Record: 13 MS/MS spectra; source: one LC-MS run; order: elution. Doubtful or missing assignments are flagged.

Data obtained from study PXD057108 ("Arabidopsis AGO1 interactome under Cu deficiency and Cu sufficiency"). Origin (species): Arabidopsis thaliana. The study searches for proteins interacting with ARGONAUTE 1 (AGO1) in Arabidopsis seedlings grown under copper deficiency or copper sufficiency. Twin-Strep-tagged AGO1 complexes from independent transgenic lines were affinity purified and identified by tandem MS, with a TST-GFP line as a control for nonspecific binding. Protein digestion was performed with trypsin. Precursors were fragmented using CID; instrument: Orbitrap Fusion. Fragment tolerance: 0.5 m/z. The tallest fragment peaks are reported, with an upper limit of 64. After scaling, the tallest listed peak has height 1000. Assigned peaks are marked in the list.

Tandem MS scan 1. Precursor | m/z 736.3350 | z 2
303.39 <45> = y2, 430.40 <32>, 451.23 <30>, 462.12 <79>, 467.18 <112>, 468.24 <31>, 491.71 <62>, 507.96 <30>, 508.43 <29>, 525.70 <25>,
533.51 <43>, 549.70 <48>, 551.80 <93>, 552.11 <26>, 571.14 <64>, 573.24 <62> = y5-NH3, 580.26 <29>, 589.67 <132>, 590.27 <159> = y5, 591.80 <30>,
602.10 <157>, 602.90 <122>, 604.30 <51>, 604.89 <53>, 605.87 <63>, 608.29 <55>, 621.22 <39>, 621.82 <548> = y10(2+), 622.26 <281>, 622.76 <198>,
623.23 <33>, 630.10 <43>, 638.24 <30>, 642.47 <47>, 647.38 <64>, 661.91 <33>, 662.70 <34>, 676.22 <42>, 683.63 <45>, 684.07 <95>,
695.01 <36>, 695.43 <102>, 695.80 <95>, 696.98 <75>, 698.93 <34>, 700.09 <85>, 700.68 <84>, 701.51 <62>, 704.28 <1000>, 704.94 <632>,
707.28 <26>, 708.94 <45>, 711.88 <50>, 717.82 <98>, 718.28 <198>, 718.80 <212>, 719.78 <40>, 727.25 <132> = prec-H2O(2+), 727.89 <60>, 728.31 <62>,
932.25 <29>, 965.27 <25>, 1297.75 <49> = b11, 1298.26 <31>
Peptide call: NDGREM[Oxidation]YGETKR - 95%
Calculated mass: 1470.6521 Da; Stretches of unproven order: N1-D2, G3-Y7, G8-T10

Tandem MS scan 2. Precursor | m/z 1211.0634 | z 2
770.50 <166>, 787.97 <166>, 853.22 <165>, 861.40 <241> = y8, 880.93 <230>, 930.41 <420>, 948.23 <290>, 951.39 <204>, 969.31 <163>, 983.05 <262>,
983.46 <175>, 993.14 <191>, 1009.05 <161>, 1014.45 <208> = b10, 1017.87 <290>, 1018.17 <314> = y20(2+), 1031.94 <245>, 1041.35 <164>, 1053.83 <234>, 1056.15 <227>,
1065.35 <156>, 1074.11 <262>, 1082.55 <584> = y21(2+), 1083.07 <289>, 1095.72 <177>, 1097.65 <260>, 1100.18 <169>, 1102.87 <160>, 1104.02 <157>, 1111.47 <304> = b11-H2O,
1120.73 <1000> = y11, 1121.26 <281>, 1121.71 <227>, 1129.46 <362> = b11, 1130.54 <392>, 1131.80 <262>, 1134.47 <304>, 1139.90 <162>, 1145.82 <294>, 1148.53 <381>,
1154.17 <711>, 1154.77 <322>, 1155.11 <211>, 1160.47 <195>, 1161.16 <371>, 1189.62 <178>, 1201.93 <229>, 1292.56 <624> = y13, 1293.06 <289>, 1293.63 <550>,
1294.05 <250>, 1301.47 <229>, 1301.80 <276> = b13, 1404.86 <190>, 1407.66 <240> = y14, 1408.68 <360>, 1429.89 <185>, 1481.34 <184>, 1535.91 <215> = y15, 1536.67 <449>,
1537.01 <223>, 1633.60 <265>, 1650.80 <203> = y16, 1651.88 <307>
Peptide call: AADEAGQKDKDGDTASASQETVAR - 90%
Calculated mass: 2420.1052 Da; Stretches of unproven order: A1-D3, A5-K8, G12-D13, T14-S16, A17-R24

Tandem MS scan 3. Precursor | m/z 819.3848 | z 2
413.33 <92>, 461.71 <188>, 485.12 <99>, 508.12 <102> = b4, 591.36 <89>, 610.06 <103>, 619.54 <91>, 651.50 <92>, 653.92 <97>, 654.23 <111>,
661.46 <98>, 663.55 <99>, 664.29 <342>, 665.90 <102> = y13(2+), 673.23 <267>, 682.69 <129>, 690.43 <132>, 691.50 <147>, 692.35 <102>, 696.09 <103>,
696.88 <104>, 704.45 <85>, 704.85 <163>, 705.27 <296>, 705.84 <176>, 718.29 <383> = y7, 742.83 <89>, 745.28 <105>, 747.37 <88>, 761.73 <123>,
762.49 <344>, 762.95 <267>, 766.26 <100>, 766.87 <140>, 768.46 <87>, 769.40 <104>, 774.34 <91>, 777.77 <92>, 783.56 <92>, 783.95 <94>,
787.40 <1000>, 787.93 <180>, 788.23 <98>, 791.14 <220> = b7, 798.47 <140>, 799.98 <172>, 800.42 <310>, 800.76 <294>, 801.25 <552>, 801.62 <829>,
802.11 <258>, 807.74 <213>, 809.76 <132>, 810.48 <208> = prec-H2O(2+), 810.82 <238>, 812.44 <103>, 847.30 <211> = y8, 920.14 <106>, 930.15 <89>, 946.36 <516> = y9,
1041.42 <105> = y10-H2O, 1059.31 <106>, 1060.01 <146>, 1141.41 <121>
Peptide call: M[Oxidation]C[Carbamidomethyl]AEAIVEGSQNGKK - 99%
Calculated mass: 1636.7549 Da; Stretches of unproven order: M1-C2, A3-E4, A5-I6, G9-K15

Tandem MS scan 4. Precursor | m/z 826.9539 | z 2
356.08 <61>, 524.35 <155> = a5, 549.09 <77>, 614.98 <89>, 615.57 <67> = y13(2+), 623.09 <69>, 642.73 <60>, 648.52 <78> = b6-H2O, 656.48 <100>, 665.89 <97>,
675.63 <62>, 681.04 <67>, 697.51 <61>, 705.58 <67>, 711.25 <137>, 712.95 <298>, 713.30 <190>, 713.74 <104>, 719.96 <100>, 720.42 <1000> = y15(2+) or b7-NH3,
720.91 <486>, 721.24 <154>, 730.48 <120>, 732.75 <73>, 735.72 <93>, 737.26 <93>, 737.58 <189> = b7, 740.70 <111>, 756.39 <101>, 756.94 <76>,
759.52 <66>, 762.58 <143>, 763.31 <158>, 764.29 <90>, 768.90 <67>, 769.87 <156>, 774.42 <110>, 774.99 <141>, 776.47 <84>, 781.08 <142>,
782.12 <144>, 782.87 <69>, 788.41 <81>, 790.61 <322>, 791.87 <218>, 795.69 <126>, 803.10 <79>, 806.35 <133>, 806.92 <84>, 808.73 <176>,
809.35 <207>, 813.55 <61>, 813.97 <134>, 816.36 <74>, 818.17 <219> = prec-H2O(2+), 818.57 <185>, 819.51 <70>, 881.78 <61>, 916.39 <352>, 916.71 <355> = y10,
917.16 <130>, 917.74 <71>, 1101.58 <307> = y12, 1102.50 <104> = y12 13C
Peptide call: NVPLKNAPPVSASGSSK - 90%
Calculated mass: 1651.8893 Da; Stretches of unproven order: N1-L4, N6-A7, P8-K17

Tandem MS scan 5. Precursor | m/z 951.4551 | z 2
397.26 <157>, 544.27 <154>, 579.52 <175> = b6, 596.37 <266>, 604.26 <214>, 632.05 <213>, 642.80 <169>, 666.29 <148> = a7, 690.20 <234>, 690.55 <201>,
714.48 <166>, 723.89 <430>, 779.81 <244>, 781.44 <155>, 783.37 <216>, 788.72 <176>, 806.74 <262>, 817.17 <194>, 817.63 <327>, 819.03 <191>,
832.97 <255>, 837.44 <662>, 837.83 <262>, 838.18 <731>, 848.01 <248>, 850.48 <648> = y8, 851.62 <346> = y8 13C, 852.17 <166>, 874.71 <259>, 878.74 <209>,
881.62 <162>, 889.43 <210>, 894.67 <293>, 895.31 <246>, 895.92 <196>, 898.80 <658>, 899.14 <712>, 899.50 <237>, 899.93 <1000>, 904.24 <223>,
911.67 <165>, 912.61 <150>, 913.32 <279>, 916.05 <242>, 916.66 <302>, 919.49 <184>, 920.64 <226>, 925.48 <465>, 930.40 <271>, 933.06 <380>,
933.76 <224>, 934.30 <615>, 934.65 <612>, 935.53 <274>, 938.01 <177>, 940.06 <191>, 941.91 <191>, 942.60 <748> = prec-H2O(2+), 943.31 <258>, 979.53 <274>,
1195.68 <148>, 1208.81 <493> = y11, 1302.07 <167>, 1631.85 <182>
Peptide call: SGSISFDTEKPGHTGEPR - 90%
Calculated mass: 1900.8915 Da; Stretches of unproven order: S1-F6, T8-K10, P11-R18

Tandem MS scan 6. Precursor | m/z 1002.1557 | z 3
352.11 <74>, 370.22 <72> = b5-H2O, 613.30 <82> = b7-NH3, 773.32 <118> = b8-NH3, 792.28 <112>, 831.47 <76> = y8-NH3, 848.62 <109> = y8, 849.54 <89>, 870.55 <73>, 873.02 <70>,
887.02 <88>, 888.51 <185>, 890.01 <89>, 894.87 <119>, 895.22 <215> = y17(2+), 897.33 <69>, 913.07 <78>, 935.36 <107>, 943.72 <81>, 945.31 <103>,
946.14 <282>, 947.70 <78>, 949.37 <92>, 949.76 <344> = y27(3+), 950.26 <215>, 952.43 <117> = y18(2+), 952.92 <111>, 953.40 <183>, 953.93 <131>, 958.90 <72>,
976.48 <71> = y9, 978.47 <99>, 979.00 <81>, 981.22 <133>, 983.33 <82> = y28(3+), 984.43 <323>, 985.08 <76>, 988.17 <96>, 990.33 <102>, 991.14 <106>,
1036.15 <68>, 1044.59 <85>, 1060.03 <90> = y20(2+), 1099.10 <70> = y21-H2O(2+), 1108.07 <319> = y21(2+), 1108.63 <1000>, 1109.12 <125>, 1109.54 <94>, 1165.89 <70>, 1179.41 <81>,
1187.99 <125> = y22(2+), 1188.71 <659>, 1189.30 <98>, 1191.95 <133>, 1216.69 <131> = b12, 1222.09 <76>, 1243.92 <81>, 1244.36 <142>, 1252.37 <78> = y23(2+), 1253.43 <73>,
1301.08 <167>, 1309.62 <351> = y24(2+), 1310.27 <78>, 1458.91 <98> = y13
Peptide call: GTGTANQC[Carbamidomethyl]PTIDGGSETFSFKPGKYAGKK - 90%
Calculated mass: 3003.4396 Da; Stretches of unproven order: G3-A5, T10-I11, G13-E16, T17-F20, P22-K29

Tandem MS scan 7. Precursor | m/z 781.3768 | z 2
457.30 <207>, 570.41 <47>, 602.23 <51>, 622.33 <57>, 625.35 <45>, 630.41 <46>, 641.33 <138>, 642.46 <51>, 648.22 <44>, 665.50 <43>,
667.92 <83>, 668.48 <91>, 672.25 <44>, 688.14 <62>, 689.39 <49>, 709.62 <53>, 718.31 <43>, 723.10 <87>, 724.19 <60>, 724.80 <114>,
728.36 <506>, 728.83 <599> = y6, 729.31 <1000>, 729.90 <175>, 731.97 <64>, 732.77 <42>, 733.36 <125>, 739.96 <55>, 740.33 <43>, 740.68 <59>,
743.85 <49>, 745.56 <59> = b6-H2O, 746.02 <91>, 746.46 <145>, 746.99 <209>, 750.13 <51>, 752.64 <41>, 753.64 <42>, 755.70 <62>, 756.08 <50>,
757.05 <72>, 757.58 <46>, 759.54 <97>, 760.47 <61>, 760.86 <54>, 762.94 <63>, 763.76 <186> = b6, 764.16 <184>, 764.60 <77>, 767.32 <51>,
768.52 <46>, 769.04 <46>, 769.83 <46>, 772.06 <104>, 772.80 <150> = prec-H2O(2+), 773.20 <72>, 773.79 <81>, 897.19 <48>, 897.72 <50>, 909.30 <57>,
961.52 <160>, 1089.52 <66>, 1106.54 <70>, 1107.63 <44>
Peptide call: C[Carbamidomethyl]HSSYKALDDPIR - 60%

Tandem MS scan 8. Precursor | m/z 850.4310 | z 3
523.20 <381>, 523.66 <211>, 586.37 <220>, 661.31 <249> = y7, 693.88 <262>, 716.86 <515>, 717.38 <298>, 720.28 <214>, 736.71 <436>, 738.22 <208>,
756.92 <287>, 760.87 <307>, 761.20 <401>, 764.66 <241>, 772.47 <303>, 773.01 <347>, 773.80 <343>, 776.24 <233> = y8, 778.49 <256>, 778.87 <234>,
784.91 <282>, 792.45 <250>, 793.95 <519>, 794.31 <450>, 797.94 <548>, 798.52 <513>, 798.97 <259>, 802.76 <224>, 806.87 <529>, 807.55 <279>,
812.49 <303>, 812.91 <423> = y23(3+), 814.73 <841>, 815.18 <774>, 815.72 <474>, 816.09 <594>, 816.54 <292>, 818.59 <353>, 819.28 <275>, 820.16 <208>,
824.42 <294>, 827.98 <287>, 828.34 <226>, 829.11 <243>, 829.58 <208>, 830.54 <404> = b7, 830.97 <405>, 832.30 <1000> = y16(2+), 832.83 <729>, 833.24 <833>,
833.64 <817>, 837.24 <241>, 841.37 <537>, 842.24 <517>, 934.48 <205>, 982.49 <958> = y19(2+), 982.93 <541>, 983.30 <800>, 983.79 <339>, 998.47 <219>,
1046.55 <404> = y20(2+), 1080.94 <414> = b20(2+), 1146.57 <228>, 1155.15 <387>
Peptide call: IKTDKPFGINGSMDLRDGVDASGR - 90%
Calculated mass: 2548.2704 Da; Stretches of unproven order: K2-D4, P6-F7, I9-R16, G18-D20, A21-R24

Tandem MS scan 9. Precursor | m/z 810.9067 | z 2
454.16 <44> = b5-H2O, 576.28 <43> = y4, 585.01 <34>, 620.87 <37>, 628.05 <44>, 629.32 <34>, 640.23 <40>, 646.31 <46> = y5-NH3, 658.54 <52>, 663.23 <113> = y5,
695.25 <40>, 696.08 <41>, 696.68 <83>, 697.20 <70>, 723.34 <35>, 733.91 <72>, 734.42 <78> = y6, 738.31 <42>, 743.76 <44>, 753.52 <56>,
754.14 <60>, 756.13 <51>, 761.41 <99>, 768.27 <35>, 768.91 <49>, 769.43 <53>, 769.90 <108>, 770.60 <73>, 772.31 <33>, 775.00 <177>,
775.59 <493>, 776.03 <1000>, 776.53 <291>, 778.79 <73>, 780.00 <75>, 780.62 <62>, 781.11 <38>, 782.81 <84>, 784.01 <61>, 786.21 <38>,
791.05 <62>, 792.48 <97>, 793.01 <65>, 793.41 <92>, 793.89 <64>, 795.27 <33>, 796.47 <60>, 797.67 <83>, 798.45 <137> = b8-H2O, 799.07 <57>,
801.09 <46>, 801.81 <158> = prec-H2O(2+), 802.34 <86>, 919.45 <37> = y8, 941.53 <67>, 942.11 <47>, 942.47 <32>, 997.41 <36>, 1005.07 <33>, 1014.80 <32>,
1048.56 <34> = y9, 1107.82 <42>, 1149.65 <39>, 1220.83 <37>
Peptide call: SSLLATENAASC[Carbamidomethyl]LQR - 90%
Calculated mass: 1619.7937 Da; Stretches of unproven order: S1-T6, N8-A9, C12-R15

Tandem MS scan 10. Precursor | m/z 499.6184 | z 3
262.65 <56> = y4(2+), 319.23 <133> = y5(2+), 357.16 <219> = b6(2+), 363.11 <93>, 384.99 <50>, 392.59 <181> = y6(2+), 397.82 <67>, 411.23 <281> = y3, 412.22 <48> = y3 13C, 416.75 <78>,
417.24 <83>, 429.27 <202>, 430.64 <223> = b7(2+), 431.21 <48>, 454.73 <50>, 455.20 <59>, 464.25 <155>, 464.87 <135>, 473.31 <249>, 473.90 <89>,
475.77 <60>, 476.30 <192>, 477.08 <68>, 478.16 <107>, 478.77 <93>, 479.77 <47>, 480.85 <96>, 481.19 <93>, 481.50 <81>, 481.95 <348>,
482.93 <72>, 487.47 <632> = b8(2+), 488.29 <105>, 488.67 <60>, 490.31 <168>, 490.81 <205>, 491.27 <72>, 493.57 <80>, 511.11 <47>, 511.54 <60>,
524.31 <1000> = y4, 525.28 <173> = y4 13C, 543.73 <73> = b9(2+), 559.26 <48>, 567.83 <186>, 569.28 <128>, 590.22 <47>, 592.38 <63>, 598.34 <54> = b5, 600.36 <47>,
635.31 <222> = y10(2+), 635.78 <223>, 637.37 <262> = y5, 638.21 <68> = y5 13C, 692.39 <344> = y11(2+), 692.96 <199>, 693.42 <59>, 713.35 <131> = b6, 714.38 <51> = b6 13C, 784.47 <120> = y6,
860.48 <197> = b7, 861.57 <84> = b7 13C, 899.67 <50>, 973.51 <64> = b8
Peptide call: LNKELDFILTYK - 99%
Calculated mass: 1495.8286 Da; Stretches of unproven order: K3-L5, T10-K12

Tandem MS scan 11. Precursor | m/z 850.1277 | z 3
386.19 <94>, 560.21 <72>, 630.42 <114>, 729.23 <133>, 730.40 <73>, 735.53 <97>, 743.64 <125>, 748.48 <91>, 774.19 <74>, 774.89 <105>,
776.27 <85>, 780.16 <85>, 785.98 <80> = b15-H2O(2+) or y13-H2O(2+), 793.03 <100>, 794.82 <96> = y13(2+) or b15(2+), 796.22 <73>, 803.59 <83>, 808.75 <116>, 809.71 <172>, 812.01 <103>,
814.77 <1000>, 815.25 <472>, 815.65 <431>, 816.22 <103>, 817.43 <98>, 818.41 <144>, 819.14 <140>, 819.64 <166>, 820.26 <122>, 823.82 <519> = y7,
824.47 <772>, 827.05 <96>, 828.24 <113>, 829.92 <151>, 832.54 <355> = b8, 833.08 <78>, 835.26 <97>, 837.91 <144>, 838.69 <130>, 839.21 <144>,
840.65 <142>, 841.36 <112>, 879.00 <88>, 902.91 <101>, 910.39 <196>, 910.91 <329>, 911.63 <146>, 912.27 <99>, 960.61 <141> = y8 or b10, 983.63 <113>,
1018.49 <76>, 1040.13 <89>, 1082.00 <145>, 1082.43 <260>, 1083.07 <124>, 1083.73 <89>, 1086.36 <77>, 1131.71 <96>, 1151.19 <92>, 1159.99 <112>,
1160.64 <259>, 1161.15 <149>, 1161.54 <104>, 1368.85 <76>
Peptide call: STTSLQTIGAIKSYHHQAQHLVK - 55% / EPRHNNIVSNITSFVPLVQQQK - 10%
Another sequence also explains some of the peaks.

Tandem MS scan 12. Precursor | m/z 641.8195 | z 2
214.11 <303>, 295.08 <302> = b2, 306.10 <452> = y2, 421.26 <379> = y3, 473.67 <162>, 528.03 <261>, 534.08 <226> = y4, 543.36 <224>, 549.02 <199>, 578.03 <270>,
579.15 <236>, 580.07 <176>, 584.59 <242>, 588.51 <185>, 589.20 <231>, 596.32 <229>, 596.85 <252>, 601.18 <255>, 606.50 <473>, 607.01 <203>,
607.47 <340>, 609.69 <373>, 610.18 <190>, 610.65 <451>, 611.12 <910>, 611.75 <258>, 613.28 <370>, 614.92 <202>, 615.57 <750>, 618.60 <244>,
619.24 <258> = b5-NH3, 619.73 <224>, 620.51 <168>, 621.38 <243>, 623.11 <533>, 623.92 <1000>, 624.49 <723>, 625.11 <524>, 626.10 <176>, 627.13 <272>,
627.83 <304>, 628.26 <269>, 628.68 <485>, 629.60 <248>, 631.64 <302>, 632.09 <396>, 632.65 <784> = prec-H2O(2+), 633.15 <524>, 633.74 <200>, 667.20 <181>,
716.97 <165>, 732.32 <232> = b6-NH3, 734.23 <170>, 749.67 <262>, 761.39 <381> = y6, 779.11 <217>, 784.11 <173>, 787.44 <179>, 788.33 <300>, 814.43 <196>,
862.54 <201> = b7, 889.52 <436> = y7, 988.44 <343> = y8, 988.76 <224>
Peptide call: FM[Oxidation]VQNIIDMR - 99%
Calculated mass: 1281.6210 Da; Stretches of unproven order: F1-M2, N5-I6, M9-R10

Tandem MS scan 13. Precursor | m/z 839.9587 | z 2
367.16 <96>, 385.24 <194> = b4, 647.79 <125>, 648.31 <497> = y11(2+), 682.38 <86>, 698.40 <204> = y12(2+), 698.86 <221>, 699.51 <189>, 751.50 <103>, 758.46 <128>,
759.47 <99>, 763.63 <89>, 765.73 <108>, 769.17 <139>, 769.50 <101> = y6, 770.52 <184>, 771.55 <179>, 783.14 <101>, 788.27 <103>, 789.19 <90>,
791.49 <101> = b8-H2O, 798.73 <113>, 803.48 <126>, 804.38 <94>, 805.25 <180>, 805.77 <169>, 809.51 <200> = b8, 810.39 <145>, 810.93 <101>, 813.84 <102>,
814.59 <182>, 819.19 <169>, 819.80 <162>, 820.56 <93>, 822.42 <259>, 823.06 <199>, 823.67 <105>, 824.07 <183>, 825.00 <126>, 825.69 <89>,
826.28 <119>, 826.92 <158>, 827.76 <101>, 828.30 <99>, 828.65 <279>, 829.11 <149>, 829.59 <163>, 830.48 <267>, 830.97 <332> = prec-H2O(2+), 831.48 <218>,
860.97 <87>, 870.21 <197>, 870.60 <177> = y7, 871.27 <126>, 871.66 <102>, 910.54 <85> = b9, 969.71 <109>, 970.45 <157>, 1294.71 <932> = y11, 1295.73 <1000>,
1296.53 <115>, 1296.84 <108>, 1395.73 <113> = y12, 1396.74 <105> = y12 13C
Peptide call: LGITPDLVTYNTMIK - 90%
Calculated mass: 1677.9011 Da; Stretches of unproven order: L1-I3, P5-V8, Y10-K15